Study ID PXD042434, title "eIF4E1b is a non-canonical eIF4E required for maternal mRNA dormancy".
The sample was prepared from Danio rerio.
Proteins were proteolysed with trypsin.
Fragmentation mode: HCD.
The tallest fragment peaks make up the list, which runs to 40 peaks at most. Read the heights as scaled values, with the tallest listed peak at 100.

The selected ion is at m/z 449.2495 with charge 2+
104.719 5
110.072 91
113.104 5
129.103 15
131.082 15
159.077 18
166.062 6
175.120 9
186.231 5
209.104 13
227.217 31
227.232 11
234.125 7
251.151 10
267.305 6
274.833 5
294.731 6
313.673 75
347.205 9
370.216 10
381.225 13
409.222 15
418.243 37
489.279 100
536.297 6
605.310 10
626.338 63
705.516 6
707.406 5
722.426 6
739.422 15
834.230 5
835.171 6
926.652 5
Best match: SALHAAATR
Confidence in the match: 99%
Other contenders: nothing close
Modifications: none
Chemical formula: C37H64N14O12
Theoretical neutral mass: 896.4828 Da
Bond coverage: 6 of 8
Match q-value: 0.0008
Taxon: Danio rerio
Annotation: 110.072 imm H | 131.082 a2 | 159.077 b2 | 175.120 y1 | 209.104 int(HA) | 251.151 int(LH) | 313.673 y6^2+ | 347.205 y3 | 370.216 y7^2+ | 381.225 a4 | 409.222 b4 | 418.243 y4 | 489.279 y5 | 626.338 y6 | 739.422 y7